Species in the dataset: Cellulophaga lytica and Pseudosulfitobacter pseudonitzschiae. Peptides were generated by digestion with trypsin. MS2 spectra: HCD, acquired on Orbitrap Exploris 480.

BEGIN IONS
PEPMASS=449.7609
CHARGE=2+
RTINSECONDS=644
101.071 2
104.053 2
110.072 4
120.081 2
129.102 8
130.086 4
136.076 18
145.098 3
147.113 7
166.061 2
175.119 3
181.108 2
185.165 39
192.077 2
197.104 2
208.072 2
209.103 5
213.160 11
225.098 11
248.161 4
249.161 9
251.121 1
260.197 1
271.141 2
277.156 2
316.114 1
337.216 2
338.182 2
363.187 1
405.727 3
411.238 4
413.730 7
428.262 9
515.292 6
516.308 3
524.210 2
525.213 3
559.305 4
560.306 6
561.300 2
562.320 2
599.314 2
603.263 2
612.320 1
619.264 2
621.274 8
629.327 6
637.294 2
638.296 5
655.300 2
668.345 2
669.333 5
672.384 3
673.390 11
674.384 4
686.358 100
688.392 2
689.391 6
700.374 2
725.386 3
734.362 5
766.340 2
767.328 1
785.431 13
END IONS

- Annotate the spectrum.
  175.119 -> y1; 428.262 -> y4; 515.292 -> y5; 686.358 -> y7; 785.431 -> y8; 213.160 -> b2; 411.238 -> y4-NH3; 668.345 -> y7-H2O; 669.333 -> y7-NH3; 185.165 -> a2; 271.141 -> internal VGN

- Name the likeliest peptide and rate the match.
  1) LVGNSPGVR (secure)

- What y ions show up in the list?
  y1, y4, y5, y7 and y8.

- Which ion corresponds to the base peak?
  m/z 686.358 is identified as y7, representing the last 7 residues (GNSPGVR), charge 1+.

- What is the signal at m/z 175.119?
  The peak at m/z 175.119 is y1: the last residue (R), charge 1+.

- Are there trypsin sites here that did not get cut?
  Zero missed sites.